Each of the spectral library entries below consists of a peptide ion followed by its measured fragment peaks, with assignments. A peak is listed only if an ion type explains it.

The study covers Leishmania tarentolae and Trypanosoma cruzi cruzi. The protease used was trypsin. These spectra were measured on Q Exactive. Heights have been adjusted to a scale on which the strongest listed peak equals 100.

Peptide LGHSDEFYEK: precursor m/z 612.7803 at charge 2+
[110.071, 100%] <imm H>
[917.390, 51%] <y7>
[136.076, 46%] <imm Y>
[527.728, 44%] <y8(2+)>
[147.112, 42%] <y1>
[129.102, 37%] <y1-18>
[130.086, 36%] <y1-17>
[556.238, 33%] <y9(2+)>
[258.145, 28%] <y2-18>
[308.170, 26%] <b3>
[276.155, 25%] <y2>
[195.088, 21%] <internal-GH>
[518.721, 20%] <y8-18(2+)>
[439.217, 20%] <y3>
[786.341, 18%] <b7>
[86.097, 14%] <imm L/I>
[830.359, 14%] <y6>
[102.055, 13%] <imm E>
[586.289, 12%] <y4>
[639.271, 11%] <b6>
[949.405, 10%] <b8>
[120.081, 9%] <imm F>
[225.097, 8%] <internal-HS>
[1111.481, 7%] <y9>
[290.163, 7%] <b3-18>
[332.108, 7%] <internal-SDE>
Confidence in the match: 0.99

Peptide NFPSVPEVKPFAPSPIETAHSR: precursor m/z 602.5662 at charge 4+
[234.123, 100%] <a2>
[1409.704, 39%] <y13>
[1094.560, 35%] <y10>
[167.081, 33%] <internal-PS-18>
[266.149, 31%] <internal-PSV-18>
[700.336, 31%] <y6>
[185.092, 31%] <internal-PS>
[227.102, 29%] <internal-PE>
[910.465, 28%] <y8>
[326.169, 27%] <internal-VPE>
[769.423, 23%] <y14(2+)>
[455.739, 19%] <y8(2+)>
[571.294, 18%] <y5>
[284.160, 15%] <internal-PSV>
[262.118, 12%] <b2>
[316.165, 12%] <internal-PFA>
[997.500, 11%] <y9>
[547.782, 10%] <y10(2+)>
[228.169, 10%] <internal-VK>
[813.421, 9%] <y7>
[454.263, 9%] <internal-PEVK>
[931.994, 8%] <y17(2+)>
[444.259, 7%] <internal-KPFA>
[470.246, 7%] <y4>
[245.127, 6%] <y2-17>
[399.208, 6%] <y3>
[1165.602, 6%] <y11>
[175.118, 5%] <y1>
[199.107, 5%] <internal-PE-28>
[510.256, 4%] <internal-PSVPE>
[262.151, 4%] <y2>
Confidence in the match: 0.99

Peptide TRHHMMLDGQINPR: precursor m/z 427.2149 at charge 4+
[272.171, 100%] <y2>
[332.160, 84%] <b5(2+)>
[386.212, 82%] <y3>
[397.681, 69%] <b6(2+)>
[175.119, 62%] <y1>
[511.737, 62%] <b8(2+)>
[532.273, 53%] <b4>
[454.221, 31%] <b7(2+)>
[663.308, 27%] <b5>
[499.298, 26%] <y4>
[255.147, 22%] <y2-17>
[604.274, 18%] <b10(2+)>
Confidence in the match: 0.99

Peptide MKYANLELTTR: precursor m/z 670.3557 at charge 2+
[1080.568, 100%] <y9>
[917.506, 47%] <y8>
[260.143, 34%] <b2>
[846.468, 29%] <y7>
[423.206, 20%] <b3>
[104.053, 20%] <imm M>
[619.343, 20%] <y5>
[732.424, 15%] <y6>
[490.298, 13%] <y4>
[604.836, 10%] <y10(2+)>
[175.119, 9%] <y1>
[136.075, 7%] <imm Y>
[243.116, 7%] <b2-17>
[377.214, 6%] <y3>
[1208.669, 6%] <y10>
[405.196, 6%] <b3-18>
[494.243, 4%] <b4>
[276.167, 4%] <y2>
Confidence in the match: 0.99

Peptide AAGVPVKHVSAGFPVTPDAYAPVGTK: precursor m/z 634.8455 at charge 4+
[271.177, 100%] <a4>
[501.304, 92%] <y5>
[1018.521, 65%] <y10>
[200.103, 56%] <b3>
[213.087, 55%] <internal-PD>
[299.172, 54%] <b4>
[572.341, 49%] <y6>
[921.468, 44%] <y9>
[806.441, 44%] <y8>
[509.764, 43%] <y10(2+)>
[735.404, 42%] <y7>
[1221.677, 35%] <b13>
[284.124, 32%] <internal-PDA>
[611.341, 31%] <b13(2+)>
[298.176, 26%] <internal-PVT>
[197.129, 24%] <internal-VP>
[305.182, 22%] <y3>
[185.092, 18%] <internal-PD-28>
[280.166, 17%] <internal-PVT-18>
[537.807, 12%] <b12(2+)>
[518.224, 9%] <internal-PDAYA>
[483.293, 8%] <y5-18>
[254.149, 8%] <internal-GVP>
[447.187, 8%] <internal-PDAY>
[314.135, 7%] <internal-TPD>
[659.866, 7%] <b14(2+)>
[201.124, 6%] <internal-VT>
[709.403, 5%] <b15(2+)>
[1203.666, 5%] <b13-18>
[1193.678, 5%] <a13>
[248.161, 5%] <y2>
[859.512, 4%] <b9>
[1074.607, 4%] <b12>
[325.224, 4%] <internal-PVK>
[1000.514, 4%] <y10-18>
[554.331, 4%] <y6-18>
[355.198, 4%] <internal-PVGT>
[404.250, 4%] <y4>
[742.438, 4%] <b8-18>
Confidence in the match: 0.99